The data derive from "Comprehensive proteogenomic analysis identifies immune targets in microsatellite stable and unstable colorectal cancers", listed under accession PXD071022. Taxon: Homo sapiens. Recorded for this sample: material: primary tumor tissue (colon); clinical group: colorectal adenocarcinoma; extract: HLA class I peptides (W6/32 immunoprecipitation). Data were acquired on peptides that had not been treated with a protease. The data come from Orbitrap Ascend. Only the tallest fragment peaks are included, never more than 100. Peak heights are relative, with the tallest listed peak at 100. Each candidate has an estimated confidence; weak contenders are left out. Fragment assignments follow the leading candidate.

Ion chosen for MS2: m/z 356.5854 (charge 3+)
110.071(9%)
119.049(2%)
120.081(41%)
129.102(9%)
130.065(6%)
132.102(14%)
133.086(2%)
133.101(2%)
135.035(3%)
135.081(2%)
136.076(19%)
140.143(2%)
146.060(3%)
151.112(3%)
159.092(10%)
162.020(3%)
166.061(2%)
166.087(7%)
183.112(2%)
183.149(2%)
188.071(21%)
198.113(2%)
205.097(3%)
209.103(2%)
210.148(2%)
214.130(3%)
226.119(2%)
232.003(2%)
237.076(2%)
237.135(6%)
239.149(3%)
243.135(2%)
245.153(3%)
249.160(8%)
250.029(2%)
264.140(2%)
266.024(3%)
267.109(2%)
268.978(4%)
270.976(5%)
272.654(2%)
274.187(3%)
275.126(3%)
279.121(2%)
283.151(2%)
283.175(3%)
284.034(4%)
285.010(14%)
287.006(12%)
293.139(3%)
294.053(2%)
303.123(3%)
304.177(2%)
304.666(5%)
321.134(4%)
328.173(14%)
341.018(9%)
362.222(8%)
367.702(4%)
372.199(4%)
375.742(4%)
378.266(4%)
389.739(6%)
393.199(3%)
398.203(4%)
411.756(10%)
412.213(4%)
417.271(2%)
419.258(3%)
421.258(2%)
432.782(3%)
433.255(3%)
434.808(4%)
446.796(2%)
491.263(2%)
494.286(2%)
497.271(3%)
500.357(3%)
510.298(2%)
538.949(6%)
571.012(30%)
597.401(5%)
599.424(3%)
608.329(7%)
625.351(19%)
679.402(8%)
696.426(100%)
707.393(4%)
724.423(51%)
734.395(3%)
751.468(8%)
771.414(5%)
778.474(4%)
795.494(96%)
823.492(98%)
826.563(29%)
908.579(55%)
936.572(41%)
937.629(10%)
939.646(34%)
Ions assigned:
- 132.102: y1 +I
- 500.357: y4 +IVR
- 599.424: y5 +V
- 378.266: y6++ +R
- 434.808: y7++ +L
- 939.646: y8 +A
- 183.112: b2-NH3
Putative peptide: KALRVIVRI (high)
Modified residues: none; Mass error: +0.5 ppm; Intensity explained: 6%; Backbone bonds with an ion: 6 of 8; Source protein: C-terminal-binding protein 2 (CTBP2, P56545); Stretches of unproven order: I6-R8